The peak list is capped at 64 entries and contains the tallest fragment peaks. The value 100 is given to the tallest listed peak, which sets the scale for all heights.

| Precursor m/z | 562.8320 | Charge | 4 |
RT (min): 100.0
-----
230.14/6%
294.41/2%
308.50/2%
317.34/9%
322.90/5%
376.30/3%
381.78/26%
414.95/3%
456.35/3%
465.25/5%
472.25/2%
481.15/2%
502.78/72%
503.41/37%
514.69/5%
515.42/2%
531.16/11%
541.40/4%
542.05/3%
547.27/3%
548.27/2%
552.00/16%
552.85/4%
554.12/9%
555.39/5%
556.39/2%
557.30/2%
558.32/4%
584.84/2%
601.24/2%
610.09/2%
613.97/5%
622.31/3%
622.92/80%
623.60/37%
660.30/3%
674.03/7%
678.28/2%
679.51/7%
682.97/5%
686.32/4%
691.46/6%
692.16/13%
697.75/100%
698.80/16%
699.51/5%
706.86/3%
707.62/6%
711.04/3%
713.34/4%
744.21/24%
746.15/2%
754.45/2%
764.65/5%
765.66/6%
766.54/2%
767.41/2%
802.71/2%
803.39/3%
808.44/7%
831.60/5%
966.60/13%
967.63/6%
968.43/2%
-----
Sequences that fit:
1. (tmt)-K(tmt)GPSTVTDLEETK(tmt)R, probability 99%
Formula: C89[13C]12H173N22[15N]3O31 | Explained intensity: 42% | Cleavages seen: 7 of 13 | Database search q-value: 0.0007 | Species: Rattus norvegicus | Order not shown by the fragments: G2-P3, T5-D8, L9-E10, T12-K13
Interpreted peaks: 317.34 -> y3²⁺, 381.78 -> y4²⁺, 502.78 -> y6²⁺, 503.41 -> y11³⁺, 622.92 -> b8²⁺, 692.16 -> b13³⁺, 711.04 -> y10²⁺, 744.21 -> b10²⁺, 754.45 -> y11²⁺, 831.60 -> y13²⁺

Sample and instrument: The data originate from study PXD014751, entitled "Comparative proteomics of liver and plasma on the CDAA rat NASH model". The biological source of the sample is Rattus norvegicus. Conditions of this sample: strain: Han Wistar (RjHan:WI); time: 12 weeks on diet; diet: CDAA and CSAA animals mixed in one TMT plex. Enzymatic digestion was performed using trypsin. Which instrument and fragmentation? Orbitrap Fusion Lumos and CID. Fragments were measured at unit resolution, so match them within 0.5 m/z.